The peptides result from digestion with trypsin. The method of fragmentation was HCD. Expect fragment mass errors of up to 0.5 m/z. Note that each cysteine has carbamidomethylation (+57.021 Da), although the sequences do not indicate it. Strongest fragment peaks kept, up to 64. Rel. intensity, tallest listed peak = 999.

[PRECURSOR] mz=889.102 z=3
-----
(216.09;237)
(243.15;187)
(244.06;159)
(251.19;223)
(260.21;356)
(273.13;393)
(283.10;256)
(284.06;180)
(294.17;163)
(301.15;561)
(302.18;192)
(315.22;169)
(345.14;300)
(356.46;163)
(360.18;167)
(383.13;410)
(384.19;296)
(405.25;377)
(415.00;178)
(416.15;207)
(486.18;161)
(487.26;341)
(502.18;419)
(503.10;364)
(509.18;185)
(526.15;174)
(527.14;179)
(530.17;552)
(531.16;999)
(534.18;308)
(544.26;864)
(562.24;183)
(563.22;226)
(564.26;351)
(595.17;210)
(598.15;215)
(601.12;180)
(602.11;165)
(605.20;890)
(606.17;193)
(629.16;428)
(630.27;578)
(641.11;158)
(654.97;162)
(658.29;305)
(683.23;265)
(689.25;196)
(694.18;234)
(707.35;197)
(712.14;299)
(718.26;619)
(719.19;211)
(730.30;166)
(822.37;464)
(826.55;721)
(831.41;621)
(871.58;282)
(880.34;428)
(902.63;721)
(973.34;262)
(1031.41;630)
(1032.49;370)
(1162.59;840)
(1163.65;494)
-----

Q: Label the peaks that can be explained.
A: {"294.17": "y2", "595.17": "y5", "598.15": "y11++", "654.97": "y13++", "683.23": "y14++", "301.15": "b2", "544.26": "b5", "641.11": "b6", "712.14": "b7", "826.55": "b8", "973.34": "b9", "487.26": "b9++", "658.29": "b20+++", "283.10": "b2-H2O", "526.15": "b5-H2O", "273.13": "a2", "694.18": "y6 or b7-H2O", "822.37": "y7 or b17++"}

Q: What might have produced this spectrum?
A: HYGGEPANFLDVGGGATAEKVTEAFK, probability 0.99

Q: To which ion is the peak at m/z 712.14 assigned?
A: The signal at m/z 712.14 corresponds to b7, namely the first 7 residues (HYGGEPA), charge 1+.

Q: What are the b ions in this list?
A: b2, b5, b6, b7, b8, b9 and b20.

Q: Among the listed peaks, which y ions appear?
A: y2, y5, y11, y13 and y14.